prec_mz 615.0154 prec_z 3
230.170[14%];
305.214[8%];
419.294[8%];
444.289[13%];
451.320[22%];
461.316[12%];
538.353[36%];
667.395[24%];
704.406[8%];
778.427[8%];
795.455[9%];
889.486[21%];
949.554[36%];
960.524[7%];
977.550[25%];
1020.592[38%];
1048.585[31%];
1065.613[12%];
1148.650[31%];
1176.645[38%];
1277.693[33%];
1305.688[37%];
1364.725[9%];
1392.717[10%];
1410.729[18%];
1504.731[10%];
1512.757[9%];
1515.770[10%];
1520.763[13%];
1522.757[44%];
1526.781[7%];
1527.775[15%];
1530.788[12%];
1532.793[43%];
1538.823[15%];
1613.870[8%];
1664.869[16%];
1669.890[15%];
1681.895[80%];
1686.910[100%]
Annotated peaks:
| m/z | ion |
|---|---|
| 451.320 | y(1) |
| 538.353 | y(2) |
| 667.395 | y(3) |
| 795.455 | y(4) |
| 461.316 | b(1) |
| 977.550 | b(7) |
| 1048.585 | b(8) |
| 1176.645 | b(9) |
| 1305.688 | b(10) |
| 1392.717 | b(11) |
| 778.427 | y(4)-NH3 |
| 1364.725 | y(11)-H2O |
| 704.406 | b(3)-NH3 |
| 889.486 | b(6)-NH3 |
| 960.524 | b(7)-NH3 |
| 949.554 | a(7) |
| 1020.592 | a(8) |
| 1148.650 | a(9) |
| 1277.693 | a(10) |
| 305.214 | intact tag |
Ranked matches:
1. [+304.2071]-RPYAGGAAQESK[+304.2071]	0.99
Molecular formula: C68[13C]14H133N19[15N]4O24 | Calculated mass: 1842.0245 Da | Mass error: -0.1 ppm | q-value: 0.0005 | Measured neutral mass: 1842.024 Da

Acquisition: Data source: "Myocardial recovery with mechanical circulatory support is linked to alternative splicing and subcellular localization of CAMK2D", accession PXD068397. The origin of the sample is Homo sapiens. The protease used was trypsin. MS/MS acquired on Q Exactive HF-X. Multiply charged fragments may be listed at their singly charged m/z, since the data were charge-deconvoluted.